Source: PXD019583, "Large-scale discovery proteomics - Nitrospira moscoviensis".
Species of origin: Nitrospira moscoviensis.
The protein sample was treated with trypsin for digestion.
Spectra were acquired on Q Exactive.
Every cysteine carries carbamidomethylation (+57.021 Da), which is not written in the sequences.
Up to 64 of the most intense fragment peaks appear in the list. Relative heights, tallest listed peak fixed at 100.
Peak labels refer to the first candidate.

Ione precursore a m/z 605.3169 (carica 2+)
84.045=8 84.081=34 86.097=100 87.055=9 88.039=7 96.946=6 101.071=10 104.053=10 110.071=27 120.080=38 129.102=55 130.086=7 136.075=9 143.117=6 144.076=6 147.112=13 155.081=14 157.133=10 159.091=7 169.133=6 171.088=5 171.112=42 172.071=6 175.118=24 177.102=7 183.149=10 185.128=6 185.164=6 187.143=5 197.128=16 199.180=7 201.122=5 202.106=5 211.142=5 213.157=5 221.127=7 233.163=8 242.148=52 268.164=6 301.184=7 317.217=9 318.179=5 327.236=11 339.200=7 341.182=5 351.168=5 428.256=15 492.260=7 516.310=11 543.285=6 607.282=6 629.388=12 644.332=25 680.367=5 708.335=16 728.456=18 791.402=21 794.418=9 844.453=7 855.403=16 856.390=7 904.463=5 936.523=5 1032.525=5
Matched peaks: 86.097 = imm(L/I), 242.148 = b3, 171.112 = b2, 120.080 = imm(F), 644.332 = y6-CH4SO, 175.118 = y1, 791.402 = y7-CH4SO, 855.403 = y7, 708.335 = y6, 428.256 = y4-CH4SO, 104.053 = imm(M), 88.039 = imm(D), 492.260 = y4, 543.285 = y5-CH4SO, 607.282 = y5, 143.117 = a2
What it could be: {"LGALFTDAM[Oxidation]VR": 0.99}
PTMs: oxidation on M9; Calculated monoisotopic mass: 1208.6223 Da; Bond coverage: 7 of 10; Measured neutral mass: 1208.619 Da